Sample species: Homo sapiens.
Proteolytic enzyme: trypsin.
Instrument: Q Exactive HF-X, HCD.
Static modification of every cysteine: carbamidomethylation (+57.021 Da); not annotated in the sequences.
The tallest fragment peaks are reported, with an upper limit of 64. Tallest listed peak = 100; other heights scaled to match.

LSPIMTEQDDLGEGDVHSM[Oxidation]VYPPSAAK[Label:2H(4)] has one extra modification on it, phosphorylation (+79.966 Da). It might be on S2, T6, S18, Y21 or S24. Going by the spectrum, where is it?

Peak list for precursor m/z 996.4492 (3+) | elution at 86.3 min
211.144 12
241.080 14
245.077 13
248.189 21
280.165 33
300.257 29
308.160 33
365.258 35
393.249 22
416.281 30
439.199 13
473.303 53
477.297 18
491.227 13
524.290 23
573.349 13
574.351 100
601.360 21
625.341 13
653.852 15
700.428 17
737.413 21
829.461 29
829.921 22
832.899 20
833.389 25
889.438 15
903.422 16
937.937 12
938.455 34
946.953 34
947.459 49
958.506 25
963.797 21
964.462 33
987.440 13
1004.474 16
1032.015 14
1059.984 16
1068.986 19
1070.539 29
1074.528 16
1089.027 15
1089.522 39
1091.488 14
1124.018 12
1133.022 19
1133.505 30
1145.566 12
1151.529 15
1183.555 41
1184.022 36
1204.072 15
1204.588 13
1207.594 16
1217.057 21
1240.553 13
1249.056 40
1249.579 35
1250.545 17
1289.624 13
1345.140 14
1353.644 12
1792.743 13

ion(s): b4 at 491.227, y22++ at 1183.555 and y23++ at 1249.056 | fits: S2 | does not fit: T6. There is a fit between y18++ at 946.953, y22++ at 1183.555 and y23++ at 1249.056 and S2, and none between y18++ at 946.953, y22++ at 1183.555 and y23++ at 1249.056 and S18. Supporting ion data: y18++ at 946.953, y22++ at 1183.555 and y23++ at 1249.056. Fit: S2, not Y21. It is on S2, making the peptide LS[Phospho]PIMTEQDDLGEGDVHSM[Oxidation]VYPPSAAK[Label:2H(4)].

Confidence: very high, 99%
Identified fragments: y5 = 477.297, y6 = 574.351, y7 = 737.413, y10 = 1070.539, y11 = 1207.594, y12++ = 653.852, y16++ = 832.899, y17++ = 889.438, y18++ = 946.953, y19++ = 1004.474, y21++ = 1133.022, y22++ = 1183.555, y23++ = 1249.056, b4 = 491.227, y12-NH3 = 1289.624, y18-H2O++ = 937.937, y18-NH3++ = 938.455, y20-NH3++ = 1059.984, y21-H2O++ = 1124.018, y23-CH4SO++ = 1217.057, y23-NH3++ = 1240.553, y25-H2O++ = 1345.140, b3-H3PO4 = 280.165, b4-H3PO4 = 393.249, b5-H3PO4 = 524.290, b6-H3PO4 = 625.341, prec-H3PO4+++ = 963.797, int(PI) = 211.144, y18++ isotope = 947.459